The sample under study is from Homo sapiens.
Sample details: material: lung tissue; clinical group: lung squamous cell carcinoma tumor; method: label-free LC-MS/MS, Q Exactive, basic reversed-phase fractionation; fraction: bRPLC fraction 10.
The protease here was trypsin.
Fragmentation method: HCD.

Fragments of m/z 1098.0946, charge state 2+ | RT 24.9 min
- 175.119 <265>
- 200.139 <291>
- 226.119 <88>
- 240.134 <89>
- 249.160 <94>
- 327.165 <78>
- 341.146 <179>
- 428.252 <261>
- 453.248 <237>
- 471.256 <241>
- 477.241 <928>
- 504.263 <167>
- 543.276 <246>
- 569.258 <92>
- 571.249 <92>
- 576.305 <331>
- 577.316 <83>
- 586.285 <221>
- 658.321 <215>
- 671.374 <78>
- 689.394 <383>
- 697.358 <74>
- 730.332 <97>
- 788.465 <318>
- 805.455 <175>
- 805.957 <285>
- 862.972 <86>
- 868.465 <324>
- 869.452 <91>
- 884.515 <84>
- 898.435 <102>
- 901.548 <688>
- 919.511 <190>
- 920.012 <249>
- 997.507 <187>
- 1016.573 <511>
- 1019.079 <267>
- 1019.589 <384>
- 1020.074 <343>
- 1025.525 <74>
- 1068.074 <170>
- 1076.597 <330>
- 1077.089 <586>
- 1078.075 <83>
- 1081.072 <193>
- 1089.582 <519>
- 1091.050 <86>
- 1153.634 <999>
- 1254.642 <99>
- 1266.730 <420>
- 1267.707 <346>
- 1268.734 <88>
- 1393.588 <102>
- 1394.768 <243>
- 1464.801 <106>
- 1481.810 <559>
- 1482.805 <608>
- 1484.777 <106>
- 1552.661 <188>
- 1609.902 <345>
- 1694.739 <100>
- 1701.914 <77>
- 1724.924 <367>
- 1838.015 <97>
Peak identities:
m/z 175.119: y1 +R
m/z 477.241: y5
m/z 576.305: y6 +V
m/z 689.394: y7 +L
m/z 788.465: y8 +V
m/z 901.548: y9 +I
m/z 1016.573: y10 +D
m/z 1153.634: y11 +H
m/z 577.316: y11²⁺
m/z 1266.730: y12 +I
m/z 1394.768: y13 +Q
m/z 1481.810: y14 +S
m/z 1609.902: y15 +K
m/z 805.455: y15²⁺
m/z 1724.924: y16 +D
m/z 862.972: y16²⁺
m/z 1838.015: y17 +L
m/z 919.511: y17²⁺
m/z 1019.079: y19²⁺ +AK
m/z 471.256: b4
m/z 586.285: b5 +D
m/z 884.515: y9-NH3
m/z 341.146: b3-NH3
m/z 453.248: b4-H2O
m/z 569.258: b5-NH3
m/z 697.358: b6-NH3
m/z 1025.525: b9-NH3
m/z 1701.914: b15-NH3
m/z 1089.582: precursor-NH3²⁺
m/z 200.139: internal AK
m/z 428.252: internal AKLD
m/z 805.957: y15²⁺ M+1
m/z 920.012: y17²⁺ M+1
m/z 1019.589: y19²⁺ M+1
m/z 1482.805: y14 M+1
Candidate: [Carbamyl]-DAKLDKSQIHDIVLVGGSTR
Match probability: 0.99
Organism: Homo sapiens